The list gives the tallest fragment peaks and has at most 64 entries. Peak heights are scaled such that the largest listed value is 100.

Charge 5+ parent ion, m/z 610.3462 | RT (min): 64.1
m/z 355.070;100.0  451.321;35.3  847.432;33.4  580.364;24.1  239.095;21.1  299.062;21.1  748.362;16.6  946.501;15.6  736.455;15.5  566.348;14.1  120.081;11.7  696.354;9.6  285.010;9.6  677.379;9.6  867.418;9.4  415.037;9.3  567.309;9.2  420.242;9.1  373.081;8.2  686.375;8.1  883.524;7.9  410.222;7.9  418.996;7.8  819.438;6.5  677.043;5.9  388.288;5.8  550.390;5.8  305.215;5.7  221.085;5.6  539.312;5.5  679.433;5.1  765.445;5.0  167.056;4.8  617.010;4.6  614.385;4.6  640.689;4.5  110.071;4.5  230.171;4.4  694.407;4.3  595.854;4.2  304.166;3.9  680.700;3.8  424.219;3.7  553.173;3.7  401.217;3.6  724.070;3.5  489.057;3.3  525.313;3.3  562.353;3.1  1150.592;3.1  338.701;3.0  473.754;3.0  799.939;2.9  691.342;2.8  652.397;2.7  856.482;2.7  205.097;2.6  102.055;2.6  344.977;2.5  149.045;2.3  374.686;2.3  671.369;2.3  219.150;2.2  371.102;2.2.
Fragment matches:
mz,ion
451.321,y1
566.348,y2
694.407,y3
765.445,y4
420.242,b1
567.309,b2
696.354,b3
867.418,b5
799.939,b9++
856.482,b10++
617.010,b11+++
640.689,b12+++
686.375,b13+++
724.070,b14+++
677.379,y3-NH3
338.701,y3-H2O++
539.312,a2
102.055,imm(E)
110.071,imm(H)
120.081,imm(F)
305.215,cleaved tag
Interpretation: (tmtpro)-DFENGIGK(tmtpro)ELHAHLLAQDK(tmtpro) (confident, 99%)
Molecular formula: C118[13C]21H222N30[15N]6O39
Theoretical neutral mass: 3046.7022 Da
Precursor error: -2.5 ppm
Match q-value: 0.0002
Protein match: Carnitine O-palmitoyltransferase 2, mitochondrial (Cpt2, P52825)
Protein positions: 86-104
Species: Mus musculus
Observed mass: 3046.695 Da
Order not shown by the fragments: N4-G5, I6-E9

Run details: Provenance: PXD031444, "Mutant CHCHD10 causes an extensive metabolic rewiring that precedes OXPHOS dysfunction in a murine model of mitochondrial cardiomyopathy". The sample was sourced from Mus musculus. Sample details: material: heart. The protease here was trypsin. These are HCD spectra acquired on Orbitrap Fusion Lumos.